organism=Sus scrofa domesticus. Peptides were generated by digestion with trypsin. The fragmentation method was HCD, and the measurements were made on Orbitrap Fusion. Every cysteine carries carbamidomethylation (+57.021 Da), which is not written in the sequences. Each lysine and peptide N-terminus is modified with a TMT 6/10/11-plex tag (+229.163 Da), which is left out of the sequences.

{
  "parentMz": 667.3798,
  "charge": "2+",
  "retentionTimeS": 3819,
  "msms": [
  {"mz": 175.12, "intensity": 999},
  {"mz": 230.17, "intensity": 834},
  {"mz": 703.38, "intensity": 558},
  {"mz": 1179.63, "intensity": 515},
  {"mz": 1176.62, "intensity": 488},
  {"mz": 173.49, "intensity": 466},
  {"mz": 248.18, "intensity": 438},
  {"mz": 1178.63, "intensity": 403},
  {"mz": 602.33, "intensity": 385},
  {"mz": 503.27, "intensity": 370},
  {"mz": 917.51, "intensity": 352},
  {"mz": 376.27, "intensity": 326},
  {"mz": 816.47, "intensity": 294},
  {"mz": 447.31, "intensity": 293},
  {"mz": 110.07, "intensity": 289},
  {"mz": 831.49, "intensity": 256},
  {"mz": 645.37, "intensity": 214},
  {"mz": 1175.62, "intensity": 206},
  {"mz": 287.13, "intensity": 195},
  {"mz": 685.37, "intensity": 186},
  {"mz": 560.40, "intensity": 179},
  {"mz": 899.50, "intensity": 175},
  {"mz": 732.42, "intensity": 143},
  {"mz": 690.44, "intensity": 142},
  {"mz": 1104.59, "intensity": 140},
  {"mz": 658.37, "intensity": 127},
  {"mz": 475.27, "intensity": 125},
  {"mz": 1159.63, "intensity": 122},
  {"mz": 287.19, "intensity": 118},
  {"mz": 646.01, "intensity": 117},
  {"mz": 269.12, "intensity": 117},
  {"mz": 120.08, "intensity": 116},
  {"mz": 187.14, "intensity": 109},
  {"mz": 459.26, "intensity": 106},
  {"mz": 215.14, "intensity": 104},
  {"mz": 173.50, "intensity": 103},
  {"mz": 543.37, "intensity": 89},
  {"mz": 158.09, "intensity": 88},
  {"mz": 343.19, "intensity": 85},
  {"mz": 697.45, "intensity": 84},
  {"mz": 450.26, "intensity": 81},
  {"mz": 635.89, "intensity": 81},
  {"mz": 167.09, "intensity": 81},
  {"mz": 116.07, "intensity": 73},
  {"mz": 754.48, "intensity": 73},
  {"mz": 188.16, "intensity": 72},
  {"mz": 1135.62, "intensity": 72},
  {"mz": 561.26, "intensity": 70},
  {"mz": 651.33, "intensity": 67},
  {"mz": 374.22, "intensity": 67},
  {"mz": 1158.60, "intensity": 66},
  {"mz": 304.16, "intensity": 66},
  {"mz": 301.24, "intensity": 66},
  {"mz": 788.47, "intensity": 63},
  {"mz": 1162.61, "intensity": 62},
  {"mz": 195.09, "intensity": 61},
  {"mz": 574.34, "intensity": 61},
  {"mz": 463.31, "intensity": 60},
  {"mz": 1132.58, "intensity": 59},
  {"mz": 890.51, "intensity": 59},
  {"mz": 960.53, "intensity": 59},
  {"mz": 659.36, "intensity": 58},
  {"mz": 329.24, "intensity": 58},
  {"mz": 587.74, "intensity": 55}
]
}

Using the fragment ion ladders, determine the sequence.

Charge 2+ and m/z 667.3798 put the neutral mass of the precursor at 1332.745 Da.

The y-ion series, read from the C-terminus, with a start of 19.018 (water plus a proton):
y1 175.12: +156.10 = R
y2 304.16: +129.04 = E
y ion 732.42: +428.26 = a gap that this step does not resolve
y ion 831.49: +99.07 = V
y ion 960.53: +129.04 = E
MH+ minus the last y ion: 373.22 = a mass that would fit G + S, after taking off the terminal +229.16

Reading from the N-terminal end, the b series starts at a proton (1.007):
b1 287.19: +286.18 = G with the terminal +229.16
b2 374.22: +87.03 = S
b3 503.27: +129.05 = E
b4 602.33: +99.06 = V
b5 703.38: +101.05 = T
b6 816.47: +113.09 = L/I
b7 917.51: +101.04 = T
b9 1159.63: +242.12 = a mass that would fit E + L/I, or N + Q
Last b ion to MH+ minus water: 156.11 = R

b 917.51 plus y 304.16 differs from the neutral mass plus two protons by 113.09 = L/I

The peptide GSEVTITIER is the match, with a theoretical mass of 1332.745 Da. The ladders do not distinguish L from I.

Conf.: 99%
Matched peaks: 158.09 = y1-NH3; 175.12 = y1; 230.17 = intact tag; 287.13 = y2-NH3; 287.19 = b1; 304.16 = y2; 374.22 = b2; 475.27 = a3; 503.27 = b3; 574.34 = a4; 602.33 = b4; 658.37 = prec-H2O 2+; 685.37 = b5-H2O; 703.38 = b5; 732.42 = y6; 788.47 = a6; 816.47 = b6; 831.49 = y7; 899.50 = b7-H2O; 917.51 = b7; 960.53 = y8; 1159.63 = b9